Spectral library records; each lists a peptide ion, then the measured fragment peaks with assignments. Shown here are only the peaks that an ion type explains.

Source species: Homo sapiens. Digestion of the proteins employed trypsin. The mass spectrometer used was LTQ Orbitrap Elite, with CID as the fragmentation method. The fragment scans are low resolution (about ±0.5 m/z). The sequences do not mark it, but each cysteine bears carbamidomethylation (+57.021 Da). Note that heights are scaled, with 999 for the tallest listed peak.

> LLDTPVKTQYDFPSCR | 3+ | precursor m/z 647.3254
(199.17,66) a2
(227.09,98) b2
(260.18,61) y4++
(333.83,40) y5++
(342.14,50) b3
(422.13,30) y3
(425.29,23) b4-H2O
(443.26,133) b4
(444.20,37) b4 isotope
(472.77,68) y7++
(498.89,52) b9++
(519.20,546) y4
(520.22,107) y4 isotope
(580.45,53) b10++
(621.37,21) b6-H2O
(637.91,202) b11++
(666.29,152) y5
(667.32,61) y5 isotope
(702.56,161) b12-H2O++
(711.53,260) b12++
(749.56,472) y12++
(781.35,128) y6
(782.37,50) y6 isotope
(800.04,182) y13++
(848.65,358) y14-H2O++
(857.60,999) y14++
(944.46,60) y7
(945.51,38) y7 isotope
(979.53,27) b9-NH3
(996.53,52) b9
(997.49,19) b9 isotope
Chance of being right: 0.99

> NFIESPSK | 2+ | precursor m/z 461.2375
(217.04,47) y2-NH3
(234.07,397) a2 or y2
(262.06,374) b2
(314.21,20) y3-NH3
(331.11,56) y3
(358.19,20) b3-NH3
(375.18,245) b3
(376.22,53) b3 isotope
(418.24,114) y4
(419.23,28) y4 isotope
(452.51,252) precursor-H2O++
(504.34,30) b4
(547.26,492) y5
(548.25,117) y5 isotope
(591.34,53) b5
(660.37,999) y6
(661.36,302) y6 isotope
Chance of being right: 0.99

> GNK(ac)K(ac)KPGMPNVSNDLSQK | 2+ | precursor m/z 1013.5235
(342.13,132) b3
(457.21,28) y4-H2O
(475.21,104) y4
(476.31,33) y4 isotope
(494.23,33) b4-H2O
(495.20,89) b4-NH3
(512.33,273) b4
(513.26,57) b4 isotope
(590.30,31) y5
(640.42,36) b5
(704.36,39) y6
(791.40,127) y7
(792.42,83) y7 isotope
(794.55,32) b7
(843.18,78) y15++
(890.49,32) y8
(908.50,32) b8-NH3
(925.52,253) b8
(926.55,97) b8 isotope
(927.79,104) y16++
(1083.56,28) y10-H2O
(1084.52,60) y10-NH3
(1085.55,30) y10-NH3 isotope
(1101.53,521) y10
(1102.53,234) y10 isotope
(1232.63,32) y11
(1235.68,78) b11
(1236.69,58) b11 isotope
(1289.55,57) y12
(1290.57,44) y12 isotope
(1368.68,82) y13-H2O
(1369.69,123) y13-NH3
(1370.70,74) y13-NH3 isotope
(1386.66,999) y13
(1387.68,756) y13 isotope
(1514.76,122) y14
(1515.74,122) y14 isotope
(1551.85,124) b14
(1552.85,107) b14 isotope
(1664.86,65) b15
(1665.91,56) b15 isotope
Chance of being right: 0.90

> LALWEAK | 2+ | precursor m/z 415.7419
(157.13,146) a2
(185.04,315) b2
(218.11,64) y2
(298.22,70) b3
(323.81,175) y5++
(347.25,43) y3
(533.33,251) y4
(534.28,68) y4 isotope
(613.42,53) b5
(646.42,999) y5
(647.42,362) y5 isotope
(684.44,28) b6
(717.45,139) y6
(718.41,61) y6 isotope
Chance of being right: 0.99